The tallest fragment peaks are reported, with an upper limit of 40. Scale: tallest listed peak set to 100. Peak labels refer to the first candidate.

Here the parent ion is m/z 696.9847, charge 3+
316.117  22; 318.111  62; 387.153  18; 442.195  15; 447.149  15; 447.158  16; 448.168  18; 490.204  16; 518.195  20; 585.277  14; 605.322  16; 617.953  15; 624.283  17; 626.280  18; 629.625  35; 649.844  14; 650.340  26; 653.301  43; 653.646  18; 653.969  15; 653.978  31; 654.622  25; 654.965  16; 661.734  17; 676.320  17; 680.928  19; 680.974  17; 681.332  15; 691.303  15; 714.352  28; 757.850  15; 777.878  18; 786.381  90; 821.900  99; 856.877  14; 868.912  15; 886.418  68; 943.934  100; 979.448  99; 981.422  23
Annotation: 649.84 = y11 2+; 714.35 = y12 2+; 786.38 = y14 2+; 821.90 = y15 2+; 886.42 = y16 2+; 943.93 = y17 2+; 629.63 = y17 3+; 979.45 = y18 2+; 653.30 = y18 3+; 318.11 = b3; 447.16 = b4; 518.20 = b5; 777.88 = y14-NH3 2+; 691.30 = prec-NH3 3+; 316.12 = int. ADE; 387.15 = int. ADEA
Best match: MADEAGSEAHREGETRNTK (very likely)
Mods: none
Calculated monoisotopic mass: 2087.9290 Da
Error: +1.5 ppm
Cleavages seen: 7 of 18
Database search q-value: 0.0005
Residues the ladder does not order: G6-S7, A9-K19

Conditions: Organism(s): Mus musculus. Conditions of this sample: material: plasma; extract: endogenous peptide extract. The peptides were analyzed without enzymatic digestion. Instrument for these spectra: timsTOF HT.